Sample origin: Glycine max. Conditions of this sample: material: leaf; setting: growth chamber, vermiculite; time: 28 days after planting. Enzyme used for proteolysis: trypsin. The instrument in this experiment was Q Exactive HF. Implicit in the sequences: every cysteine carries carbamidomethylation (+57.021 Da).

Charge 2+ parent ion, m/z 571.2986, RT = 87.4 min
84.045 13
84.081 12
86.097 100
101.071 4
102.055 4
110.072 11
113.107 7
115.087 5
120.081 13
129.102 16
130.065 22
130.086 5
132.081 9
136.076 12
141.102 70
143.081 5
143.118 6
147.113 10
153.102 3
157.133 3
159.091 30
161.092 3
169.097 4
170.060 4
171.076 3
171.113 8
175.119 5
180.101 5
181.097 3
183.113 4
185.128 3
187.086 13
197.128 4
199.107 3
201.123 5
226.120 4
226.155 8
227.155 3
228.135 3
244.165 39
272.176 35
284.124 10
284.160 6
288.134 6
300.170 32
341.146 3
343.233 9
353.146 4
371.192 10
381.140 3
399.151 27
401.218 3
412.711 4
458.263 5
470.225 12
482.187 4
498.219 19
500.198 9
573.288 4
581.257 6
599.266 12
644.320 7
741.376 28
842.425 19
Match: IWTPADDVPK (high, 99%)
Elemental formula: C53H80N12O16; Calculated monoisotopic mass: 1140.5815 Da; Share of listed intensity explained: 70%; Backbone bonds with an ion: 8 of 9; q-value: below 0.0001; Neutral mass: 1140.583 Da; Stretches of unproven order: I1-W2
Peaks accounted for: 86.10 is imm(L/I), 141.10 is internal-PA-CO, 244.17 is y2+, 272.18 is a2+, 300.17 is b2+, 159.09 is imm(W), 741.38 is y7+, 399.15 is internal-PADD, 498.22 is internal-PADDV, 842.43 is y8+, 129.10 is y1-H2O+, 84.08 is imm(K-NH3), 147.11 is y1+, 284.12 is internal-PAD, 371.19 is y7++, 343.23 is y3+, 171.11 is internal-TP-CO, 226.16 is y2-H2O+, 644.32 is y6+, 288.13 is internal-WT, 130.09 is y1-NH3+, 458.26 is y4+, 412.71 is y8-H2O++, 169.10 is internal-PA, 573.29 is y5+, 197.13 is internal-VP, 181.10 is internal-TP-H2O, 401.22 is b3+, 199.11 is internal-TP